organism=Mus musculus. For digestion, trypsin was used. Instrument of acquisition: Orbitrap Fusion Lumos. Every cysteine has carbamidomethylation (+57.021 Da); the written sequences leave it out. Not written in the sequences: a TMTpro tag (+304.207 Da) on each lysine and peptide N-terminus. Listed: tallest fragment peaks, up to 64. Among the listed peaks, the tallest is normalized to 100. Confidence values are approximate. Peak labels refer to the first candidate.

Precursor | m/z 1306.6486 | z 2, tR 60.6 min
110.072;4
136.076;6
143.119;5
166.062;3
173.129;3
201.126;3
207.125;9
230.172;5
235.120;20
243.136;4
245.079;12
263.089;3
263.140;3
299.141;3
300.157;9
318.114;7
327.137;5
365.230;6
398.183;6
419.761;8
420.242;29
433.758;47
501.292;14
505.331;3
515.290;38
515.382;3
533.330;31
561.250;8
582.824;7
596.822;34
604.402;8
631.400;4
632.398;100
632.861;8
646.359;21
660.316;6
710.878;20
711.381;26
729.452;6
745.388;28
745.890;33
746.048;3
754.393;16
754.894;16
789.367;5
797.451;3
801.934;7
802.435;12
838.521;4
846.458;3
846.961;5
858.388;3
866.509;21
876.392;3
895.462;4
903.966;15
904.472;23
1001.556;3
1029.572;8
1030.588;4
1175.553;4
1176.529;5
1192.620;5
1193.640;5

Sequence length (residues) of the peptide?
Residues: 20.

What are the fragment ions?
m/z 110.072: imm H
m/z 136.076: imm Y
m/z 245.079: y2-H2O
m/z 263.089: y2
m/z 300.157: IAD internal
m/z 318.114: MEG internal
m/z 398.183: PHY internal
m/z 420.242: b1
m/z 505.331: a2
m/z 533.330: b2
m/z 561.250: PHYY internal
m/z 604.402: a3
m/z 632.398: b3
m/z 660.316: PHYYV internal
m/z 729.452: b4
m/z 745.388: b10-H2O++
m/z 745.890: b10-H2O++ 13C
m/z 754.393: b10++
m/z 754.894: b10++ 13C
m/z 801.934: b11-H2O++
m/z 802.435: b11-H2O++ 13C
m/z 846.458: b12++
m/z 846.961: b12++ 13C
m/z 866.509: b5
m/z 903.966: b13++
m/z 904.472: b13++ 13C
m/z 1029.572: b6
m/z 1192.620: b7

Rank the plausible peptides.
#1 DLVPHYYVESIADLMEGLED, probability 99%

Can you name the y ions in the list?
y2.